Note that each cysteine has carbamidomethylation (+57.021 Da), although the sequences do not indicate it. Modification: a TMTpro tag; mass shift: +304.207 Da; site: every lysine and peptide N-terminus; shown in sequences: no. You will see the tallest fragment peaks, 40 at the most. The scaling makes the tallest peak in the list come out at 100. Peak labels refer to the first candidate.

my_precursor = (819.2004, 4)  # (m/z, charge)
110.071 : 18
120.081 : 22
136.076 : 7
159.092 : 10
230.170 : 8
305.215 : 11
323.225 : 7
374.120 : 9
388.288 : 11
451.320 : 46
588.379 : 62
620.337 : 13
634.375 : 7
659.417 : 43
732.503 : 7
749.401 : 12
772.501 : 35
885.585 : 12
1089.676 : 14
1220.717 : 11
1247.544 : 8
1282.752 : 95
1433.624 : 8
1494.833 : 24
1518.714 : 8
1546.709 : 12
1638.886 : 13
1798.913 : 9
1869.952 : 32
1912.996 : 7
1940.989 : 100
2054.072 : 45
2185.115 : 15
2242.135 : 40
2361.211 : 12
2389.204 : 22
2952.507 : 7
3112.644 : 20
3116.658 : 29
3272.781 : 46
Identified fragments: 1940.989 -> b13; 1282.752 -> b6; 588.379 -> y2; 451.320 -> y1; 2054.072 -> b14; 659.417 -> y3; 2242.135 -> b16; 772.501 -> y4; 1869.952 -> b12; 1494.833 -> b8; 2389.204 -> b17; 120.081 -> imm. F; 110.071 -> imm. H; 2185.115 -> b15; 1089.676 -> y7; 1638.886 -> b10; 749.401 -> b4; 2361.211 -> a17; 885.585 -> y5; 305.215 -> cleaved tag; 1220.717 -> y8; 1798.913 -> b11; 634.375 -> b3; 1912.996 -> a13
Possible identities:
- TLDDTKPDGSCAAIMGFILAHK	secure, 99%
Modified residues: only the fixed ones
Formula: C126[13C]21H240N30[15N]6O42S2
Calculated mass: 3272.7719 Da
Precursor mass error: +0.2 ppm
Matched intensity: 77%
Bonds covered: 16 of 21
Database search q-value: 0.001
From protein: Amine oxidase [flavin-containing] B (Maob, P19643)
Protein positions: 327-348

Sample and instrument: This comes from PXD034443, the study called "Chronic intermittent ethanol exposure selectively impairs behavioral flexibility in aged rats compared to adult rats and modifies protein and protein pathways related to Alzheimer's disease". The sample was taken from Rattus norvegicus. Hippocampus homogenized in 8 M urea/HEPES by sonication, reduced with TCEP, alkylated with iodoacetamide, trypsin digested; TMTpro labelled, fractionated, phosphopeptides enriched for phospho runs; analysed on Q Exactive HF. Experimental condition: material: hippocampus; time: young adult (8 weeks old at start); tmt mix: ethanol gavage and water gavage rats; fraction: 13. The digesting enzyme was trypsin. Measured on Q Exactive HF.